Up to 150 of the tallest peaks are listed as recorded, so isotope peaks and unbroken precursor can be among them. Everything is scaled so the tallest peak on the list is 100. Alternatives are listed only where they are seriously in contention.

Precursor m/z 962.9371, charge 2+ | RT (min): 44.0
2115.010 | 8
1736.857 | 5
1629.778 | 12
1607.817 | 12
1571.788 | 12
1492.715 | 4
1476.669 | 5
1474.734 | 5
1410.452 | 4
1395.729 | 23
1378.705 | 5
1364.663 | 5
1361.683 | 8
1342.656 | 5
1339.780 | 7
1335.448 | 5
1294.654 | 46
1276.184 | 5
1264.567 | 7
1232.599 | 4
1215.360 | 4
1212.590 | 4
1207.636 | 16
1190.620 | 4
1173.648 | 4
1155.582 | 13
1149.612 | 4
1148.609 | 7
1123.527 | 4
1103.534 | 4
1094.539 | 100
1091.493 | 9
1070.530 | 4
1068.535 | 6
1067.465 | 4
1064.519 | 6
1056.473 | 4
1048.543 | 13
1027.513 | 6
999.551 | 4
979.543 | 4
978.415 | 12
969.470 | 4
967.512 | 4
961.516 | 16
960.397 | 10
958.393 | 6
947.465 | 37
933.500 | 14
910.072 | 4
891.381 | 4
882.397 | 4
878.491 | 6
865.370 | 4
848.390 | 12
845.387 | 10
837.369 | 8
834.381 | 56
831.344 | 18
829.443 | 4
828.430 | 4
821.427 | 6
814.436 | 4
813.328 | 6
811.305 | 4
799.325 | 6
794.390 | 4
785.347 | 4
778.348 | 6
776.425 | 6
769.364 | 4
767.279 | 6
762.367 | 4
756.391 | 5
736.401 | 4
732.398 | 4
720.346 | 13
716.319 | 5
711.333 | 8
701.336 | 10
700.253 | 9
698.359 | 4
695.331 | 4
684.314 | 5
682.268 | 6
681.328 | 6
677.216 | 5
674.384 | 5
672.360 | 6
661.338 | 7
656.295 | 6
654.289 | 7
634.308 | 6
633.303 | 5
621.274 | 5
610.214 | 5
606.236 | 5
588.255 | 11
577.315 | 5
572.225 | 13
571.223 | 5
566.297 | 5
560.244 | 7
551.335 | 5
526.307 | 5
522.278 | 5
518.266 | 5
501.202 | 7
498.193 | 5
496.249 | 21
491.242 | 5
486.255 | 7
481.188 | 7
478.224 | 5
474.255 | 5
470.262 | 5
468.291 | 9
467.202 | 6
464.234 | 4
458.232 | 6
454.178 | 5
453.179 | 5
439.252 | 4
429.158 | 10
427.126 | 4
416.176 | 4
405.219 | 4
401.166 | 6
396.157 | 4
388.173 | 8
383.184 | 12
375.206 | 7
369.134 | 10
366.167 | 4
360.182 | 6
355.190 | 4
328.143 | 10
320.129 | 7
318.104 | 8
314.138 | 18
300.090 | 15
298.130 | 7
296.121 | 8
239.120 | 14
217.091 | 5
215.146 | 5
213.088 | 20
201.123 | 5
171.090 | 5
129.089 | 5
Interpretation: DSDPDTSLFINVCRDID
Confidence: secure, 99%
Not ruled out: none in contention
Modifications: none
Formula: C80H125N21O32S
Monoisotopic mass: 1923.8520 Da
Backbone bonds with an ion: 10 of 16
From protein: Cation-independent mannose-6-phosphate receptor (IGF2R, P11717)
Residues: 200-216
Species: Homo sapiens
Marked peaks: y9 (1094.539), y7 (834.381), y11 (1294.654), y8 (947.465), y12 (1395.729), internal-PDT (314.138), b8 (831.344), y10 (1207.636), b3-H2O (300.090), y6 (720.346), y14 (1607.817), b9 (978.415), b9-H2O (960.397), b7-H2O (700.253), b10 (1091.493), b3 (318.104), internal-FIN (375.206), internal-PDTS (401.166), b8-H2O (813.328), y5 (621.274), y8^2 (474.255), y12-NH3 (1378.705), y4 (518.266), y10-NH3 (1190.620), y13-H2O (1492.715), y12^2 (698.359)

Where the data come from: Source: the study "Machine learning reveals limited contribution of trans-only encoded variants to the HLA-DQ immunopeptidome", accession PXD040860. The material is from Homo sapiens. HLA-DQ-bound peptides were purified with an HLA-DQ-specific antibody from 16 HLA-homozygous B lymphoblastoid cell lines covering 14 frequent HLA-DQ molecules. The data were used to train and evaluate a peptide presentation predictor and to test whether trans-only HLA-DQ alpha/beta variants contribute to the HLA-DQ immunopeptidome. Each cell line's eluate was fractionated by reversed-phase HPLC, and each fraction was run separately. Sample conditions: run type: fraction series; strain: IHW09052; material: HLA-homozygous B lymphoblastoid cells; medium: RPMI with 15% fetal bovine serum and sodium pyruvate; extract: HLA-DQ-bound peptides (SPVL3 antibody affinity eluate); fraction: RP-HPLC fraction 26. The workflow contained no protease digestion step. The measurements were made on TripleTOF 5600.